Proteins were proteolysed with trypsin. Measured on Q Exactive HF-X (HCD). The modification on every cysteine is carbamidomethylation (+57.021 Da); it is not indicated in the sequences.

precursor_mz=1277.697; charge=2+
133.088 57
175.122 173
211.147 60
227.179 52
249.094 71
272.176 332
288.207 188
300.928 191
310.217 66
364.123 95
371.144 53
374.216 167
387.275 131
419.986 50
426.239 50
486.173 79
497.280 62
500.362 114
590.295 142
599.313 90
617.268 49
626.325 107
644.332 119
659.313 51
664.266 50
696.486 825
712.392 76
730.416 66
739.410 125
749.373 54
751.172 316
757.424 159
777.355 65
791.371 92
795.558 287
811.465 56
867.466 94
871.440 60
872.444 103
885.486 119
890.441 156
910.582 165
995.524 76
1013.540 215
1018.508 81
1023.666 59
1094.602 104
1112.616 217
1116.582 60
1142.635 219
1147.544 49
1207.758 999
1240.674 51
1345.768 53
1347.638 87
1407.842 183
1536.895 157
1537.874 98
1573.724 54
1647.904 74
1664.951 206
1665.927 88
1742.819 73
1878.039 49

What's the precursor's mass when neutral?
Neutral mass = 2 × (m/z − 1.00728) = 2553.379 Da.

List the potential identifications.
{"LIM[Oxidation]TDSGGVQEEAPSLDVPVLVLR": 0.99}

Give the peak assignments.
175.122 is y(1), 227.179 is b(2), 249.094 is internal M[Oxidation]T, 288.207 is y(2), 310.217 is b(3)-CH4SO, 364.123 is internal M[Oxidation]TD, 374.216 is b(3), 387.275 is y(3), 500.362 is y(4), 590.295 is b(5), 659.313 is b(6)-H2O, 696.486 is y(6), 791.371 is b(8), 795.558 is y(7), 890.441 is b(9), 910.582 is y(8), 1018.508 is b(10), 1023.666 is y(9), 1147.544 is b(11), 1207.758 is y(11), 1347.638 is b(13), 1407.842 is y(13), 1536.895 is y(14), 1647.904 is y(15)-NH3, 1664.951 is y(15), 1742.819 is b(17)-NH3